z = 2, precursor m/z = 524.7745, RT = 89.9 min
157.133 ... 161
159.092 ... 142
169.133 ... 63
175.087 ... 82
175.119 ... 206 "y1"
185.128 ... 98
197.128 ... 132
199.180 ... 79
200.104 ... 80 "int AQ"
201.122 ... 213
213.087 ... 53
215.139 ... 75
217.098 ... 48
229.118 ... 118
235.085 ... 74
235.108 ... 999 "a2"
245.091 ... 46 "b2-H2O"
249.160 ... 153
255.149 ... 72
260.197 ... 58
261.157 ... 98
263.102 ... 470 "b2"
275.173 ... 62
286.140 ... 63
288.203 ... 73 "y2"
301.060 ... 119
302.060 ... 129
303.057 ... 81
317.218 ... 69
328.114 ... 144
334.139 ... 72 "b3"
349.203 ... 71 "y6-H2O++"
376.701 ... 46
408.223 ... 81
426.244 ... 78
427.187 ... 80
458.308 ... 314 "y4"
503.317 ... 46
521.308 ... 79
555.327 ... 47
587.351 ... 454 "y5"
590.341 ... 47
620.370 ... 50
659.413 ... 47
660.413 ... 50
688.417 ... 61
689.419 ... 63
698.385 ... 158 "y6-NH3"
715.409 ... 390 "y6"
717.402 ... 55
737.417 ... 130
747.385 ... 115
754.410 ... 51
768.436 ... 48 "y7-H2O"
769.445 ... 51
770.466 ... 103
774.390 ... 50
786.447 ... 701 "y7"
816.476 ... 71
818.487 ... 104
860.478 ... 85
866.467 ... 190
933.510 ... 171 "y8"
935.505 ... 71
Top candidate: DFAQEGLLR - very high
Elemental formula: C46H73N13O15
Calculated monoisotopic mass: 1047.5349 Da
Precursor mass error: -0.4 ppm
Intensity explained: 50%
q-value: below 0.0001
Observed mass: 1047.534 Da

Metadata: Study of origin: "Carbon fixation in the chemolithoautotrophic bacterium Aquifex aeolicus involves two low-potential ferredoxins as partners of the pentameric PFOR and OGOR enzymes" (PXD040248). The sample comes from Aquifex aeolicus. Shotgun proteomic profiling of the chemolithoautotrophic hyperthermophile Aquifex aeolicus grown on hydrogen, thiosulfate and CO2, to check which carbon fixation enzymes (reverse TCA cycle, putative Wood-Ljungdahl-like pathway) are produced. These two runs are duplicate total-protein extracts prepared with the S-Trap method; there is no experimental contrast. The peptides result from digestion with trypsin. The peptide ions were fragmented by HCD; the mass spectrometer was Q Exactive.